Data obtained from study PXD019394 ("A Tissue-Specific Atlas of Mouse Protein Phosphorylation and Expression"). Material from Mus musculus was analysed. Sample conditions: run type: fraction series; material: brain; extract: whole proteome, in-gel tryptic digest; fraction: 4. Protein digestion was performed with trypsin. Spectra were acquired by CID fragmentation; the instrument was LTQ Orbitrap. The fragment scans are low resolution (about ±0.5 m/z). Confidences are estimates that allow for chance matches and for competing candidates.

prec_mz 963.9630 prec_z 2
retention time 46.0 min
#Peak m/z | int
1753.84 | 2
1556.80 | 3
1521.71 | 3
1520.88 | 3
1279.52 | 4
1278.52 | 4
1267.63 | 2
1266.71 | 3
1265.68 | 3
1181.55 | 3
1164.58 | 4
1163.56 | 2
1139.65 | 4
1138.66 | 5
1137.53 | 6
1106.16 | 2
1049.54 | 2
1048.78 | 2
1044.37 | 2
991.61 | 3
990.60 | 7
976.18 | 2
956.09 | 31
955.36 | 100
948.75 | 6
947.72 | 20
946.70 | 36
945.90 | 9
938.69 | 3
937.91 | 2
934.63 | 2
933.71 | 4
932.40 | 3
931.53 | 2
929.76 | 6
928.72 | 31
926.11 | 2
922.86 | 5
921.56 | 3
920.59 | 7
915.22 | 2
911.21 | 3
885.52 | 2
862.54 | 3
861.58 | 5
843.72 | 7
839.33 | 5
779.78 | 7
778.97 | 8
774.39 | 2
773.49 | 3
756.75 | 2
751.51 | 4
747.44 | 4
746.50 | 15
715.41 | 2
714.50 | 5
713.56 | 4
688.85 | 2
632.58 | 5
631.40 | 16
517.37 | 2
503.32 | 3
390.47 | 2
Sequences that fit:
1. QLEYQQFEDDKLSQR (very strong, 99%)
PTMs: none | Calculated monoisotopic mass: 1925.9119 Da | Error: -0.2 ppm | Backbone bonds with an ion: 9 of 14 | Measured neutral mass: 1925.911 Da
Ions assigned: y3 at 390.47 | y4 at 503.32 | b4-17 at 517.37 | y5 at 631.40 | y5 13C at 632.58 | y6 at 746.50 | y6 13C at 747.44 | b6-17 at 773.49 | y12^2 at 778.97 | y7 at 861.58 | y7 13C at 862.54 | b7-17 at 920.59 | b7-17 13C at 921.56 | precursor-18^2 at 955.36 | y8 at 990.60 | y8 13C at 991.61 | b8-17 at 1049.54 | y9 at 1137.53 | y9 13C at 1138.66 | b9-18 at 1163.56 | b9-17 at 1164.58 | b9 at 1181.55 | y10 at 1265.68 | y10 13C at 1266.71 | b10-18 at 1278.52 | b12-17 at 1520.88 | b12-17 13C at 1521.71 | y12 at 1556.80